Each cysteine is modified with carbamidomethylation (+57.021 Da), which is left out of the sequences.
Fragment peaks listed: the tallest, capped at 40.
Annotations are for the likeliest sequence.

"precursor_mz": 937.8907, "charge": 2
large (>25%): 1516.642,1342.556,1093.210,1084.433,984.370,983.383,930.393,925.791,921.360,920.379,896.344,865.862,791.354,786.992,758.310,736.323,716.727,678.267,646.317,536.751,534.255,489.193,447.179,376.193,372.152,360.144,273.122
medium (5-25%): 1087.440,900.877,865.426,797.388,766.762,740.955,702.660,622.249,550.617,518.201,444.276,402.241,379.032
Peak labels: 376.193 y3 +SNR | 534.255 y5 +GT | 736.323 y7 +SD | 896.344 y8 +C | 983.383 y9 +S | 1084.433 y10 +T | 758.310 y15(2+) | 865.862 y17(2+) +QS | 273.122 b3 +SGQ | 447.179 b5 +SS | 678.267 b8 +SSG | 791.354 b9 +I
Ranked matches:
  SGQSSSSGITSCSDGTSNR, probability 99%
Mass error: -2.1 ppm
Matched intensity: 45%
Bonds covered: 11 of 18
Cleavage: one end was not made by the enzyme

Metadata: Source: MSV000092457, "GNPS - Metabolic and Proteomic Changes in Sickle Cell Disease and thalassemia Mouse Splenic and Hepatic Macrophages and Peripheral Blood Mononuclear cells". The sample under study is from Mus musculus. Conditions of this sample: material: spleen macrophages; health: beta-thalassemia; genotype: Hbbth3/+ (heterozygous beta1/beta2 globin deletion). Proteins were proteolysed with trypsin. For these measurements the instrument was timsTOF Pro 2.